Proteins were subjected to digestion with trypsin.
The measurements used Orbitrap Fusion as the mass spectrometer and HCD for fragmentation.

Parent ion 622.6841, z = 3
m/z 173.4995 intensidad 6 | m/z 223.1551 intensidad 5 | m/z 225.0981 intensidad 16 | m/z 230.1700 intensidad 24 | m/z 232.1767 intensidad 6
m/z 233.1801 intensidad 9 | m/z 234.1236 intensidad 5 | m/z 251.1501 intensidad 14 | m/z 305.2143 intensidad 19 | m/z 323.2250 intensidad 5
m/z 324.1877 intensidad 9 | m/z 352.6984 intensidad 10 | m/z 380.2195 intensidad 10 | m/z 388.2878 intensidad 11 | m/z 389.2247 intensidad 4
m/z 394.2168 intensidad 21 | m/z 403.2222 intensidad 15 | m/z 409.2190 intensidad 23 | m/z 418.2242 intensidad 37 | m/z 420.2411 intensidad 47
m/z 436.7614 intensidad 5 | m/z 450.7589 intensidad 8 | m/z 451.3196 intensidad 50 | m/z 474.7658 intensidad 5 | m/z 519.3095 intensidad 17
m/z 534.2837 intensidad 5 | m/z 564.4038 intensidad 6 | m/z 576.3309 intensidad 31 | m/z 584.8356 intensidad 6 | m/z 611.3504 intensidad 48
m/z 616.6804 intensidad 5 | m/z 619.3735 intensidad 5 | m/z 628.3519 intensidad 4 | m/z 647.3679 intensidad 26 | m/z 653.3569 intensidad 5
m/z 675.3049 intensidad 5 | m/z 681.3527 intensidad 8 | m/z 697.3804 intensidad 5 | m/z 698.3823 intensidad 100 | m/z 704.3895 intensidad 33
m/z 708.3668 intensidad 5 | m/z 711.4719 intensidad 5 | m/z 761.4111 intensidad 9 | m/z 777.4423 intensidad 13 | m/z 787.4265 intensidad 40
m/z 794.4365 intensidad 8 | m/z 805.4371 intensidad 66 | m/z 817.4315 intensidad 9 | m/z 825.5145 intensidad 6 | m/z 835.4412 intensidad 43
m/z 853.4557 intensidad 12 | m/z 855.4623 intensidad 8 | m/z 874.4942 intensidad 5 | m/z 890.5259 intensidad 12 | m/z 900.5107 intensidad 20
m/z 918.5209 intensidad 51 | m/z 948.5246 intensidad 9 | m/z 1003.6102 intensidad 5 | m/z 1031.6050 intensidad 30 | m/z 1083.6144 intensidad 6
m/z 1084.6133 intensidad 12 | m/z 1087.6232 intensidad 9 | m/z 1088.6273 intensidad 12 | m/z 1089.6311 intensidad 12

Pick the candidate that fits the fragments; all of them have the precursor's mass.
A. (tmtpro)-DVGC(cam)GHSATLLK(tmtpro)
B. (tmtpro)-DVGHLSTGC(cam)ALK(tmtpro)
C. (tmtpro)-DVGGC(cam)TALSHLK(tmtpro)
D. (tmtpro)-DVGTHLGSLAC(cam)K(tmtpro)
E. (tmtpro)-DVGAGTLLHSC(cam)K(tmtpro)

The answer is E.

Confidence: high
Fragment assignments: 223.1551 (LH-28 internal), 225.0981 (HS internal), 251.1501 (LH internal), 305.2143 (cleaved tag), 409.2190 (y4-18^2+), 418.2242 (y4^2+), 420.2411 (b1), 451.3196 (y1), 474.7658 (y5^2+), 519.3095 (b2), 576.3309 (b3), 584.8356 (b9^2+), 611.3504 (y2), 616.6804 (precursor-18^3+), 619.3735 (a4), 628.3519 (b10^2+), 647.3679 (b4), 681.3527 (y3-17), 698.3823 (y3), 704.3895 (b5), 708.3668 (b11^2+), 777.4423 (a6), 787.4265 (b6-18), 805.4371 (b6), 817.4315 (y4-18), 835.4412 (y4), 890.5259 (a7), 900.5107 (b7-18), 918.5209 (b7), 948.5246 (y5), 1003.6102 (a8), 1031.6050 (b8)